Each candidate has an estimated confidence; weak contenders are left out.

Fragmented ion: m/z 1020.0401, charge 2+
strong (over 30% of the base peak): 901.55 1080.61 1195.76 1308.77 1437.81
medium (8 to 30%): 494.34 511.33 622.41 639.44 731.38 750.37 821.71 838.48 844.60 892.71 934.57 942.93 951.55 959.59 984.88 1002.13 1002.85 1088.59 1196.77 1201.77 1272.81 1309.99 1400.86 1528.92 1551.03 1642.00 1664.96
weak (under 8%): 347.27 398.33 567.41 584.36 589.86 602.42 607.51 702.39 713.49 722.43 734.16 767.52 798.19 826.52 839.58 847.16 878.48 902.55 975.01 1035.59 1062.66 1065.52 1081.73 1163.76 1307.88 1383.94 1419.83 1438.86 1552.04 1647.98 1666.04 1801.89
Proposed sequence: TK(+8.01)HNLEIDELAQQLNEK(+8.01)
How sure: secure, 99%
Not ruled out: -
Chemical formula: C74[13C]12H143N21[15N]4O31 | Bonds covered: 13 of 16 | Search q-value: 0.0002 | Species: Staphylococcus aureus | Neutral mass: 2038.066 Da
Marked peaks:
- 398.33: y3
- 511.33: y4
- 639.44: y5
- 767.52: y6
- 838.48: y7
- 951.55: y8
- 1080.61: y9
- 1195.76: y10
- 1308.77: y11
- 1437.81: y12
- 1551.03: y13
- 1664.96: y14
- 1801.89: y15
- 901.55: y15^2+
- 602.42: b5
- 731.38: b6
- 844.60: b7
- 959.59: b8
- 1088.59: b9
- 1201.77: b10
- 1272.81: b11
- 1400.86: b12
- 1528.92: b13
- 1642.00: b14
- 494.34: y4-NH3
- 622.41: y5-NH3
- 750.37: y6-NH3
- 1062.66: y9-H2O
- 1419.83: y12-H2O
- 1647.98: y14-NH3
- 892.71: y15-H2O^2+
- 584.36: b5-H2O
- 713.49: b6-H2O
- 826.52: b7-H2O
- 1383.94: b12-NH3
- 347.27: a3
- 821.71: b14^2+ or y7-NH3
- 839.58: y7 isotope
- 1081.73: y9 isotope
- 1196.77: y10 isotope
- 1438.86: y12 isotope
- 1552.04: y13 isotope
- 1666.04: y14 isotope

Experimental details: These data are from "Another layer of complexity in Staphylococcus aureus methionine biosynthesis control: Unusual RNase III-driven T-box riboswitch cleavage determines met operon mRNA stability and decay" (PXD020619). This one is from Staphylococcus aureus subsp. aureus str. Newman. The sample: strain: Newman; material: cells; medium: chemically defined medium without methionine; treatment: methionine addition after methionine deprivation; dose: 10 mM methionine. Digest: trypsin. The fragment scans are low resolution (about ±0.5 m/z).